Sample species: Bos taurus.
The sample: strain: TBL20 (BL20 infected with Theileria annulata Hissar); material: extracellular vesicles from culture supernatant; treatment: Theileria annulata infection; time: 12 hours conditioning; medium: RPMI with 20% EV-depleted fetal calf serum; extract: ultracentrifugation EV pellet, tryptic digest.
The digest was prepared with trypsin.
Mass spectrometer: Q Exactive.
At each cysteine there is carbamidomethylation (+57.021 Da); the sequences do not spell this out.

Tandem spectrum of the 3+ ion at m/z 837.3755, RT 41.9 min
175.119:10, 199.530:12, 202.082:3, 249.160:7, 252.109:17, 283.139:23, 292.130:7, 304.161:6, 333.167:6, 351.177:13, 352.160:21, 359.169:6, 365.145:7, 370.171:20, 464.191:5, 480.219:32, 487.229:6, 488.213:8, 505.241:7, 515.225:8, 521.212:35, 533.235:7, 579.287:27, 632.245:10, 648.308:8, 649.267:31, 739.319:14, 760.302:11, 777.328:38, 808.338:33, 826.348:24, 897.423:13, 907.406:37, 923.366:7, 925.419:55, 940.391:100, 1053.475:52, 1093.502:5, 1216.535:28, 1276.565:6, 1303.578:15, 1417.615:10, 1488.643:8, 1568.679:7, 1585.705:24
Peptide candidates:
  HNVEVCSVPANSYIYQQGCER: 99%
Mods: only the fixed ones
Theoretical neutral mass: 2509.1114 Da
Error: -2.7 ppm
Share of listed intensity explained: 91%
Bond coverage: 19 of 20
Protein: Leukocyte antigen CD37 (CD37, Q2KHY8)
Residues: 211-231
Peak labels: 175.119 [y1], 304.161 [y2], 464.191 [y3], 521.212 [y4], 649.267 [y5], 777.328 [y6], 940.391 [y7], 1053.475 [y8], 1216.535 [y9], 1303.578 [y10], 1417.615 [y11], 1488.643 [y12], 1585.705 [y13], 252.109 [b2], 351.177 [b3], 480.219 [b4], 579.287 [b5], 739.319 [b6], 826.348 [b7], 925.419 [b8], 1093.502 [b10], 632.245 [y5-NH3], 760.302 [y6-NH3], 923.366 [y7-NH3], 1568.679 [y13-NH3], 333.167 [b3-H2O], 808.338 [b7-H2O], 907.406 [b8-H2O], 1276.565 [b12-H2O], 897.423 [a8], 202.082 [NS internal], 283.139 [PAN internal], 292.130 [YQ internal], 365.145 [NSY internal], 370.171 [PANS internal], 488.213 [VEVC internal], 533.235 [PANSY internal]